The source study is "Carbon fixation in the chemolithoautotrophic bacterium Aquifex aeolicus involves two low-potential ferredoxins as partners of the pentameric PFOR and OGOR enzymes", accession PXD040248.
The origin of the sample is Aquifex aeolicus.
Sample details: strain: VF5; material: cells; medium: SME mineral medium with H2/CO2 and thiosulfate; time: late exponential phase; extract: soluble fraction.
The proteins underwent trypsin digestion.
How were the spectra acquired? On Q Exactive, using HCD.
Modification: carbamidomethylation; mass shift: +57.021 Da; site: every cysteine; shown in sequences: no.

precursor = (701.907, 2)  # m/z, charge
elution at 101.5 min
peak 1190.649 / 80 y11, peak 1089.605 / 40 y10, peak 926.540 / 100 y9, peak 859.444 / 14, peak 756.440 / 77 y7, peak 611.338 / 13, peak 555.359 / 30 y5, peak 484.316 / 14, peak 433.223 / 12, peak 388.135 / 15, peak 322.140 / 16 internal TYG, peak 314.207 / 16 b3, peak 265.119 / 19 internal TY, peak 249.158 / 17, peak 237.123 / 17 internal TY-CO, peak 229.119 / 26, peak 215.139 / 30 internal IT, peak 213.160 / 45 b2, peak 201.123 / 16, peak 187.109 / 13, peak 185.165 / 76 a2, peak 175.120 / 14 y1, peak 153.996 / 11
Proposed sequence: VITYGINSPALVR
Est. probability: 0.99
Next best: none found
Calculated monoisotopic mass: 1401.7980 Da
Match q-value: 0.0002
From protein: UDP-N-acetylmuramate--L-alanine ligase (murC, O67373)
Species: Aquifex aeolicus
Order taken from the database: V1-I2, G5-I6, N7-S8, P9-V12